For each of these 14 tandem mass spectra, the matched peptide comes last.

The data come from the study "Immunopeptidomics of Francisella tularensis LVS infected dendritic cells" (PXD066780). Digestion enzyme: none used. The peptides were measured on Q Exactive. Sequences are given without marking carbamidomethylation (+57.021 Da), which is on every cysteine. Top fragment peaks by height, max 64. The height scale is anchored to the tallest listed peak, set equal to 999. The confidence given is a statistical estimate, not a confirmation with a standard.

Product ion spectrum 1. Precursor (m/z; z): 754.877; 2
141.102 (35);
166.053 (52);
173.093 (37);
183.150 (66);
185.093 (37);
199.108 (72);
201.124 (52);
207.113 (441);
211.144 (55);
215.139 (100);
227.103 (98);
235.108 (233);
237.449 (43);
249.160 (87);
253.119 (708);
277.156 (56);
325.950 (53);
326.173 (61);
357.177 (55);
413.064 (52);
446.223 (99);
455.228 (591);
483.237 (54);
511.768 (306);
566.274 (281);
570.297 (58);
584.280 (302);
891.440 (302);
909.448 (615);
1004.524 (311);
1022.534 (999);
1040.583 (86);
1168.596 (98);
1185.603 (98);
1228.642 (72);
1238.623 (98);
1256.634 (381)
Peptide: PTFHTPLDLYAYA
Confidence in the match: secure
Close rivals: none
Monoisotopic mass: 1507.7347 Da | Bond coverage: 7 of 12 | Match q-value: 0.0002 | Observed mass: 1507.739 Da
Ion assignments:
mz,ion
183.150,internal PL-28
199.108,b2
211.144,internal PL
235.108,y2-18
249.160,internal LY-28
253.119,y2
277.156,internal LY
326.173,internal PLD
446.223,b8-18^2+
455.228,b8^2+
483.237,b4
511.768,b9^2+
566.274,b5-18
584.280,b5
891.440,b8-18
909.448,b8
1004.524,b9-18
1022.534,b9
1185.603,b10
1228.642,a11
1238.623,b11-18
1256.634,b11

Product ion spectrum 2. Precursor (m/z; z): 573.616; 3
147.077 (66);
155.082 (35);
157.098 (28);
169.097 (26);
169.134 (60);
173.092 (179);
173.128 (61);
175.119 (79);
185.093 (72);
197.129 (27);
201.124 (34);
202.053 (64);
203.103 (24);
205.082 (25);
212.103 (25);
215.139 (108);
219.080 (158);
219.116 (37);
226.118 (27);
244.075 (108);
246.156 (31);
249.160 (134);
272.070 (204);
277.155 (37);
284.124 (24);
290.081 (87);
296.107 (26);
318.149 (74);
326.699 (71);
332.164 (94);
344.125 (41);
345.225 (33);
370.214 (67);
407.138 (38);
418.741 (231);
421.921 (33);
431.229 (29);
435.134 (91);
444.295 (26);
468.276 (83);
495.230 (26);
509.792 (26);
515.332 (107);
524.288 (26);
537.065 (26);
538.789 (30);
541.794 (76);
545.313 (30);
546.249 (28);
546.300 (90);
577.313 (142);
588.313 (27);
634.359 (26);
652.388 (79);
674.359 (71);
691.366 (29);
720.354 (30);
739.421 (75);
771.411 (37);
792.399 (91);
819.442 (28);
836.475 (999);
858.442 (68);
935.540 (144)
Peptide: ECYLAM[+15.9949]VPSHAVVAR
Confidence in the match: secure
Close rivals: none
Monoisotopic mass: 1717.8280 Da | Bond coverage: 12 of 14 | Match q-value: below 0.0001 | Observed mass: 1717.826 Da
Ion assignments:
mz,ion
157.098,internal PS-28
169.134,internal VP-28
175.119,y1
185.093,internal PS
197.129,internal VP
219.080,internal AM[+15.9949]
246.156,y2
249.160,internal YL-28
272.070,b2-18
277.155,internal YL
290.081,b2
318.149,internal AM[+15.9949]V
326.699,y6^2+
332.164,internal LAM[+15.9949]
345.225,y3
370.214,y7^2+
418.741,y8^2+
435.134,b3-18
444.295,y4
468.276,y9^2+
495.230,internal YLAM[+15.9949]
509.792,y10-64^2+
515.332,y5
541.794,y10^2+
545.313,y11-64^2+
577.313,y11^2+
652.388,y6
739.421,y7
819.442,y8-17
836.475,y8
935.540,y9

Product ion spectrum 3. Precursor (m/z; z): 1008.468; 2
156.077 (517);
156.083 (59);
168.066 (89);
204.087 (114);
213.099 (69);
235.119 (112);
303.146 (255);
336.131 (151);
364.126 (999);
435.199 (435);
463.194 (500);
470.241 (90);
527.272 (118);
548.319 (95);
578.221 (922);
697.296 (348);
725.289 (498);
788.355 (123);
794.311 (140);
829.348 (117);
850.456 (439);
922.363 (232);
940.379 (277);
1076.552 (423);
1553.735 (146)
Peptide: [-17.0265]-QDHVDFSQPEPHTVLFH
Confidence in the match: secure
Close rivals: none
Monoisotopic mass: 2014.9173 Da | Bond coverage: 8 of 16 | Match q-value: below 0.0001 | Observed mass: 2014.921 Da
Ion assignments:
mz,ion
156.077,y1
235.119,internal PH
303.146,y2
336.131,a3
364.126,b3
435.199,a4
463.194,b4
548.319,internal PHTVL
578.221,b5
697.296,a6
725.289,b6
794.311,b7-18
850.456,y7
922.363,b8-18
940.379,b8
1076.552,y9
1553.735,y13

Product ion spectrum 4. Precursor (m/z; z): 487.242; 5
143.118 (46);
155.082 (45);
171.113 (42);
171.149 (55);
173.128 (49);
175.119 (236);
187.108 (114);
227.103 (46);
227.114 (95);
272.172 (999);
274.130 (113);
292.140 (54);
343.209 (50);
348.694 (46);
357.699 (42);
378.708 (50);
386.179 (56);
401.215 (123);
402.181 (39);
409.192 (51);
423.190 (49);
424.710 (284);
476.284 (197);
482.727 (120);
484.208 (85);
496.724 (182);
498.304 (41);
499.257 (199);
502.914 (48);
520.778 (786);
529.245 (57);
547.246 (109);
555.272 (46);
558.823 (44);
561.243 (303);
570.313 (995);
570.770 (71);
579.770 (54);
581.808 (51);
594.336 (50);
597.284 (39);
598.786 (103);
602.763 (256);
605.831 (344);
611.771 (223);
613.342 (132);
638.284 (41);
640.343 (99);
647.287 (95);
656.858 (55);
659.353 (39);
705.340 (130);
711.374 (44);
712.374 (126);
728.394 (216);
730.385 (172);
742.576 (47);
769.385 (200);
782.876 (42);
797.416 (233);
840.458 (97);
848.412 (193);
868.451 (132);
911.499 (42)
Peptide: GPHSM[+15.9949]RYFETAVSRPGLEEPR
Confidence in the match: secure
Close rivals: none
Monoisotopic mass: 2431.1703 Da | Bond coverage: 13 of 20 | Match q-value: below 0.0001 | Observed mass: 2431.174 Da
Ion assignments:
mz,ion
143.118,internal AV-28
155.082,b2
171.113,internal AV
175.119,y1
187.108,internal VS
227.103,internal EP
272.172,y2
274.130,b3-18
292.140,b3
343.209,internal VSR
401.215,y3
423.190,b7^2+
496.724,b8^2+
520.778,y9^2+
561.243,b9^2+
570.313,y10^2+
597.284,b16^3+
602.763,b10-18^2+
605.831,y11^2+
611.771,b10^2+
638.284,b11-18^2+
647.287,b11^2+
797.416,y7

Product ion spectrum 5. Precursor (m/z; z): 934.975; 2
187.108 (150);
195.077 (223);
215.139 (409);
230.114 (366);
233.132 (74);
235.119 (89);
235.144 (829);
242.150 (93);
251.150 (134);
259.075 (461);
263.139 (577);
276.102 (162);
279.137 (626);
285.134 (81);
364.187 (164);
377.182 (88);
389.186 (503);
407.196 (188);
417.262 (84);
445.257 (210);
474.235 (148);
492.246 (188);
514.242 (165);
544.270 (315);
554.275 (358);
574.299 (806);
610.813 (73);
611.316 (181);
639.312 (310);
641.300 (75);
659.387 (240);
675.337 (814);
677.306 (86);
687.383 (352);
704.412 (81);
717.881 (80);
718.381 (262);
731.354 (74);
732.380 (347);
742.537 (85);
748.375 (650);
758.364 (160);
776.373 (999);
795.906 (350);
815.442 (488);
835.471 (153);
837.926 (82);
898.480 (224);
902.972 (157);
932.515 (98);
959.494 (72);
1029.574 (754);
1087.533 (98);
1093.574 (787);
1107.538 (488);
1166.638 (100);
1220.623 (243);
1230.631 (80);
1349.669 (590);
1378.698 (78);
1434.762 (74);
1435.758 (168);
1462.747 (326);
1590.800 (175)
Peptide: YVTQFHPPHIEIQM[+15.9949]L
Confidence in the match: secure
Close rivals: none
Monoisotopic mass: 1867.9291 Da | Bond coverage: 10 of 14 | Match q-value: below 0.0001 | Observed mass: 1867.935 Da
Ion assignments:
mz,ion
215.139,y2-64
230.114,internal TQ
235.119,internal HP
235.144,a2
242.150,internal IQ
251.150,internal HI
263.139,b2
276.102,internal QM[+15.9949]
279.137,y2
285.134,internal FH
364.187,b3
377.182,internal TQF
389.186,y3-18
407.196,y3
445.257,internal PPHI
474.235,b4-18
492.246,b4
514.242,internal TQFH
554.275,b9^2+
574.299,internal PPHIE
610.813,b10^2+
611.316,a5
639.312,b5
675.337,b11^2+
687.383,internal PPHIEI
748.375,a6
758.364,b6-18
776.373,b6
795.906,b13^2+
835.471,y7-64
902.972,precursor-64^2+
932.515,y8-64
1029.574,y9-64
1093.574,y9
1107.538,b9
1166.638,y10-64
1220.623,b10
1230.631,y10
1349.669,b11
1434.762,a12
1462.747,b12
1590.800,b13

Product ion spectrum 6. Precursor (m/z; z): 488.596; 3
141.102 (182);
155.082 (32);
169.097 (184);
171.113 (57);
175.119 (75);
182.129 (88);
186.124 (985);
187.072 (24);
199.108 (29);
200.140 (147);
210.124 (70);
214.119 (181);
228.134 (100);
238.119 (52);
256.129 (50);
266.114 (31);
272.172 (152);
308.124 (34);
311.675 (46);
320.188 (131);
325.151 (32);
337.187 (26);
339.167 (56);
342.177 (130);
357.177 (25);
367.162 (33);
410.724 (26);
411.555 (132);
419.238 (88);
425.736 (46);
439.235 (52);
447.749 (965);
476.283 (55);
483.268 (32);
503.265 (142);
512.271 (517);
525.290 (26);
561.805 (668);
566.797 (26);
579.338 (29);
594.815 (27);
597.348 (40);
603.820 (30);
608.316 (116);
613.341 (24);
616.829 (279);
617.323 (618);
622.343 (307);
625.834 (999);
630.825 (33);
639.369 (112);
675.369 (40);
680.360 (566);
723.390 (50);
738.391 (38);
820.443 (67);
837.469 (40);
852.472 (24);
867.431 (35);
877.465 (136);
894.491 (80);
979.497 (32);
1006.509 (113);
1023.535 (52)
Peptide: NVQVEGPTPNRPR
Confidence in the match: secure
Close rivals: none
Monoisotopic mass: 1462.7641 Da | Bond coverage: 9 of 12 | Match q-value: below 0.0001 | Observed mass: 1462.766 Da
Ion assignments:
mz,ion
155.082,internal GP
171.113,internal PT-28
175.119,y1
186.124,a2
187.072,internal EG
199.108,internal PT
200.140,internal VQ-28
214.119,b2
228.134,internal VQ
238.119,internal GPT-18
256.129,internal GPT
272.172,y2
311.675,y5-17^2+
320.188,y5^2+
325.151,b3-17
339.167,internal QVE-18
342.177,b3
357.177,internal QVE
410.724,y7-17^2+
419.238,y7^2+
439.235,y8-17^2+
447.749,y8^2+
503.265,y9-18^2+
512.271,y9^2+
525.290,y4-17
561.805,y10^2+
616.829,y11-18^2+
617.323,y11-17^2+
622.343,y5-17
625.834,y11^2+
639.369,y5
675.369,y12^2+
723.390,y6-17
820.443,y7-17
837.469,y7
877.465,y8-17
894.491,y8
1006.509,y9-17
1023.535,y9

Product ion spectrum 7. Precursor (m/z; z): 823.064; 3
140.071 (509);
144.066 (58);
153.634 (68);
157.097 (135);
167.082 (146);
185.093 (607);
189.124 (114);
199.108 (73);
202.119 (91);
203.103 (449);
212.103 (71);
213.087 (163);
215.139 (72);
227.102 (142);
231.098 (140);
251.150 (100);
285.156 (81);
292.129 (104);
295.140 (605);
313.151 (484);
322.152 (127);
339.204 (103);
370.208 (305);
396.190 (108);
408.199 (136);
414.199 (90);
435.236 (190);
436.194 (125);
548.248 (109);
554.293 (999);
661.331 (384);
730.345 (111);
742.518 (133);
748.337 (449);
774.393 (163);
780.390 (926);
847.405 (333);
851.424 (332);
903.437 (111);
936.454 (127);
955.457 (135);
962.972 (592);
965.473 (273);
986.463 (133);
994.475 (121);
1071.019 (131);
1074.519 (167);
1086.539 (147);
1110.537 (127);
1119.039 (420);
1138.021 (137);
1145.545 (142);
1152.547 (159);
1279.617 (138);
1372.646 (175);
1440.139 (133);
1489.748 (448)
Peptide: ETPSQPNSHPIQWNAPEPSHIT
Confidence in the match: probable
Close rivals: none
Monoisotopic mass: 2466.1564 Da | Bond coverage: 9 of 21 | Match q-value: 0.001 | Observed mass: 2466.170 Da
Ion assignments:
mz,ion
157.097,internal PS-28
167.082,internal PS-18
185.093,internal PS
199.108,internal TP
203.103,a2
212.103,internal PN
213.087,b2-18
215.139,y2-18
227.102,internal PE
231.098,b2
251.150,internal HI
295.140,internal PSQ-18
313.151,internal PSQ
322.152,internal SHP
339.204,internal PIQ
370.208,y3
414.199,internal TPSQ
435.236,internal SHPI
436.194,internal PNSH
548.248,internal PEPSH
554.293,y5
661.331,internal PEPSHI
780.390,y7
851.424,y8
962.972,y17^2+
965.473,y9
1110.537,y20-17^2+
1119.039,y20^2+
1279.617,y11
1489.748,y13

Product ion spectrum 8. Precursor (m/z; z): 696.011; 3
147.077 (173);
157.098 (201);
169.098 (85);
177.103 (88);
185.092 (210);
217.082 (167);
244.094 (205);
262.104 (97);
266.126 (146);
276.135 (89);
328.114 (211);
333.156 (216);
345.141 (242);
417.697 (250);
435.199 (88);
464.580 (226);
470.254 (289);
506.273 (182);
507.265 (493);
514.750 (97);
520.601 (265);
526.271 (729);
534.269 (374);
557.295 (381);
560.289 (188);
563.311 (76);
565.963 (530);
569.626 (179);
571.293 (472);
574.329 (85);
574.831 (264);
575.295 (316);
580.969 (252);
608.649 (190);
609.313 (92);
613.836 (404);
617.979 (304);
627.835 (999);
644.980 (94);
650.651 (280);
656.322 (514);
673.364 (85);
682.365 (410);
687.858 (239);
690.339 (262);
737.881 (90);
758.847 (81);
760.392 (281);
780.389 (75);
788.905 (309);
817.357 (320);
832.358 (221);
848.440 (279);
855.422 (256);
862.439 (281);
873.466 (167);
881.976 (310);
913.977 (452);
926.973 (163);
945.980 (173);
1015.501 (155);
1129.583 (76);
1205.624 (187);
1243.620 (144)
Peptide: EDRRYNPPIIHQGFQDT
Confidence in the match: probable
Close rivals: none
Monoisotopic mass: 2085.0028 Da | Bond coverage: 7 of 16 | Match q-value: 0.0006 | Observed mass: 2085.011 Da
Ion assignments:
mz,ion
217.082,a2
333.156,internal QGF
345.141,y3-18
417.697,b6^2+
514.750,b8^2+
571.293,b9^2+
627.835,b10^2+
690.339,precursor-17^3+
760.392,b12^2+
780.389,b13-17^2+
788.905,b13^2+
817.357,b6-17
832.358,y7
862.439,b14^2+

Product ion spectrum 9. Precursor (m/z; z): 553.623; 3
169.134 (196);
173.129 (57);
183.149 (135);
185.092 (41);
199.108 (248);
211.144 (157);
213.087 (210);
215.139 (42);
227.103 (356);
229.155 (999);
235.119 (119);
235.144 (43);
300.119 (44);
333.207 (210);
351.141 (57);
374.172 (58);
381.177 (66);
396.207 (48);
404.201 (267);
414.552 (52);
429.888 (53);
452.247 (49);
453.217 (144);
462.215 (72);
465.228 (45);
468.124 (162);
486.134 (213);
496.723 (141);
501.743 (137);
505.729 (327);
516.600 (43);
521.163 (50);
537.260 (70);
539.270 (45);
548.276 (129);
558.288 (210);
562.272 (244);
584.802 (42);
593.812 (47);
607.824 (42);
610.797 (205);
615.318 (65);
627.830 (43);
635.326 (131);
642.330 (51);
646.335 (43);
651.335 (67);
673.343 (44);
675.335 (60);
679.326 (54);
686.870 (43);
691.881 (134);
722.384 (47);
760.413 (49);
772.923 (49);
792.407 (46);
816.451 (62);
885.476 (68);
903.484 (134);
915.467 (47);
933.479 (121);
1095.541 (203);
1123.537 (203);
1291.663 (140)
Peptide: LPHFLHASPDVSEPI
Confidence in the match: secure
Close rivals: none
Monoisotopic mass: 1657.8464 Da | Bond coverage: 7 of 14 | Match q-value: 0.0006 | Observed mass: 1657.847 Da
Ion assignments:
mz,ion
183.149,a2
211.144,b2
229.155,y2
300.119,internal SPD
452.247,b8^2+
558.288,b10^2+
607.824,b11^2+
642.330,b12-18^2+
651.335,b12^2+
816.451,b7
885.476,b8-18
903.484,b8

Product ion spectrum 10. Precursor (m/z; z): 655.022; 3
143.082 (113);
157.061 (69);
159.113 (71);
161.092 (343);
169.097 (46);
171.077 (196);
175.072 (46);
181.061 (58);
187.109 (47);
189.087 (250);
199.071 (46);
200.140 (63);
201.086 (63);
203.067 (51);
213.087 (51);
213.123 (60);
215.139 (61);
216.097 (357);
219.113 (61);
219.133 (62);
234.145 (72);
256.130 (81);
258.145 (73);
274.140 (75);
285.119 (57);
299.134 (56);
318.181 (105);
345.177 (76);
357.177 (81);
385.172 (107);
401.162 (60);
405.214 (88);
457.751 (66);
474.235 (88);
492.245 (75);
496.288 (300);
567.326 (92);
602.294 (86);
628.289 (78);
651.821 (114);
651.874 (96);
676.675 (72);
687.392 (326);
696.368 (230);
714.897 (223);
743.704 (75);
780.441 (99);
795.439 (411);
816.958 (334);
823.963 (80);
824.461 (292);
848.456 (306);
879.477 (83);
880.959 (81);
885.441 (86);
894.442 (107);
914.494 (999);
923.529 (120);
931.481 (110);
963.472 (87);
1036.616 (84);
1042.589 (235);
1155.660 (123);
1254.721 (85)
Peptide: TSQSSVAFIKPGVNKAEVT
Confidence in the match: secure
Close rivals: none
Monoisotopic mass: 1962.0422 Da | Bond coverage: 8 of 18 | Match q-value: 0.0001 | Observed mass: 1962.044 Da
Ion assignments:
mz,ion
161.092,a2
171.077,b2-18
189.087,b2
219.133,y2
256.130,internal SSV-18
258.145,internal SVA
274.140,internal SSV
299.134,b3-18
318.181,internal VAF
345.177,internal SSVA
405.214,internal SVAF
457.751,y9^2+
496.288,internal PGVNK
567.326,internal PGVNKA
651.874,y12^2+
687.392,y13^2+
780.441,y15^2+
823.963,y16^2+
879.477,y17-17^2+
914.494,y9
1042.589,y10

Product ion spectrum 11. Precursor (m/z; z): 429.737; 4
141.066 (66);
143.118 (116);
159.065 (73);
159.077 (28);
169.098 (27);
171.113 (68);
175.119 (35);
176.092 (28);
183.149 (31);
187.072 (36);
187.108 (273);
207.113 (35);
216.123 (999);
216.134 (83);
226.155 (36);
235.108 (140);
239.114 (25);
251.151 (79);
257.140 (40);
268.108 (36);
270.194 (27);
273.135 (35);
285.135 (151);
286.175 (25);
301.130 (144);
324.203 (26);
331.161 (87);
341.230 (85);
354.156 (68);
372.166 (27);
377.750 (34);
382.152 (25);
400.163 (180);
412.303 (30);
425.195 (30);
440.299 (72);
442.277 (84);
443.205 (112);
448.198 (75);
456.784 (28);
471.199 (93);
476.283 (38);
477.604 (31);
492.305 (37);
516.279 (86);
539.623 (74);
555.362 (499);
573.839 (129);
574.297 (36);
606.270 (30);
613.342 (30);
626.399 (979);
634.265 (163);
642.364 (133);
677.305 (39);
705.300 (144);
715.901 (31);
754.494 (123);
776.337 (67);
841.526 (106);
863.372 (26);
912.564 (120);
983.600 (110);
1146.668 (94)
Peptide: VADFHYAASKALRVPA
Confidence in the match: secure
Close rivals: none
Monoisotopic mass: 1714.9155 Da | Bond coverage: 14 of 15 | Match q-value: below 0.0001 | Observed mass: 1714.919 Da
Ion assignments:
mz,ion
141.066,internal AS-18
143.118,a2
159.077,internal AS
169.098,y2-18
171.113,b2
187.072,internal AD
187.108,y2
207.113,internal YA-28
216.134,internal SK
235.108,internal YA
257.140,internal FH-28
270.194,internal LR
273.135,internal HY-28
285.135,internal FH
286.175,y3
301.130,internal HY
341.230,internal ALR
372.166,internal HYA
377.750,y7^2+
400.163,internal DFH
440.299,internal ALRV
442.277,y4
443.205,internal HYAA
448.198,internal FHY
456.784,y9^2+
471.199,internal ADFH
477.604,y13^3+
492.305,y10^2+
539.623,y15^3+
555.362,y5
573.839,y11^2+
626.399,y6
642.364,y12^2+
715.901,y13^2+
754.494,y7
841.526,y8
912.564,y9
983.600,y10
1146.668,y11

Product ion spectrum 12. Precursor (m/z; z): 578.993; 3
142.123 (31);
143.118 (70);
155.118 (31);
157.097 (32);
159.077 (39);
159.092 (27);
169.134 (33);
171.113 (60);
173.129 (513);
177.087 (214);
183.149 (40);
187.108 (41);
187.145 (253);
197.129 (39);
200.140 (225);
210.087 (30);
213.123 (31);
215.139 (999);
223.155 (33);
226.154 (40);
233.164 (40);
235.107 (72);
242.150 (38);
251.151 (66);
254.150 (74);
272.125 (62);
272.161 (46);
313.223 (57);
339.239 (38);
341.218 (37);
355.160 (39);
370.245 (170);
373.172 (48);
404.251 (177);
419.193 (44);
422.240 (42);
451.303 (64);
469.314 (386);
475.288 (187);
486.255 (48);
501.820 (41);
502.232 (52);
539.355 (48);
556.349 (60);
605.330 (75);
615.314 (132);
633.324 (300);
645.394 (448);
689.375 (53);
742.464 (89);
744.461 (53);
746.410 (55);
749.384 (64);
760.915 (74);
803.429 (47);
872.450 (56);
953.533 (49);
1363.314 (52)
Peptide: ITGVDFIGSTVGLAKVSA
Confidence in the match: secure
Close rivals: none
Monoisotopic mass: 1733.9564 Da | Bond coverage: 11 of 17 | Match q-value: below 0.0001 | Observed mass: 1733.957 Da
Ion assignments:
mz,ion
143.118,internal IG-28
157.097,internal GV
159.077,y2-18
171.113,internal IG
177.087,y2
187.108,internal VS
187.145,a2
197.129,b2-18
200.140,internal AK
215.139,b2
242.150,internal GLA
254.150,b3-18
272.125,internal GVD
272.161,b3
313.223,internal LAK
341.218,internal VGLA
370.245,internal GLAK
373.172,internal TGVD
404.251,y4
419.193,internal GVDF
475.288,y5
486.255,b5
605.330,a6
615.314,b6-18
633.324,b6
645.394,y7
744.461,y8
746.410,b7
760.915,y16^2+
803.429,b8
872.450,b9-18

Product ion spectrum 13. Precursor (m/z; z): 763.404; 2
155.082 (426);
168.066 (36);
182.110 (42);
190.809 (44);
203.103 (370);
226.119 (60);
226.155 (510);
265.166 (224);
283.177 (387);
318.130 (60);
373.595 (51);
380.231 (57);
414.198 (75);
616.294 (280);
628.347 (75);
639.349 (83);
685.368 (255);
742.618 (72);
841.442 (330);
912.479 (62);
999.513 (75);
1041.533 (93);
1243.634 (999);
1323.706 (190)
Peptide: GPKPFSAPKPQTSPS
Confidence in the match: secure
Close rivals: none
Monoisotopic mass: 1524.7936 Da | Bond coverage: 8 of 14 | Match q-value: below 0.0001 | Observed mass: 1524.793 Da
Ion assignments:
mz,ion
155.082,b2
203.103,y2
226.119,internal PQ
226.155,internal PK
265.166,b3-18
283.177,b3
380.231,b4
414.198,internal PQTS
616.294,y6
628.347,internal PKPFSA
639.349,internal PKPQTS
685.368,b7
841.442,y8
912.479,y9
999.513,y10
1243.634,y12
1323.706,b13

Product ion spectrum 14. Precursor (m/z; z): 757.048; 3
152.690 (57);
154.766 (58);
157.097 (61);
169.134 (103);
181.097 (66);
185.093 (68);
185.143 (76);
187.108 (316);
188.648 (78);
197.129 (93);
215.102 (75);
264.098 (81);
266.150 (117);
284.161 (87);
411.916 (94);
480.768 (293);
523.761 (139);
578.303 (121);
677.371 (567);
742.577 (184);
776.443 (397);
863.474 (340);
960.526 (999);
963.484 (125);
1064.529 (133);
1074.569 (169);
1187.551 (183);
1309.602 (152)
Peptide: DVGTKSDFITMNPSVVQRAFG
Confidence in the match: probable
Close rivals: none
Monoisotopic mass: 2268.1209 Da | Bond coverage: 9 of 20 | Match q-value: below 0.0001 | Observed mass: 2268.122 Da
Ion assignments:
mz,ion
157.097,internal VG
185.093,internal PS
187.108,a2
215.102,b2
266.150,internal PSV-18
284.161,internal PSV
480.768,y9^2+
523.761,b10-18^2+
578.303,y5
677.371,y6
776.443,y7
863.474,y8
960.526,y9
963.484,b9
1064.529,b10
1074.569,y10
1309.602,b12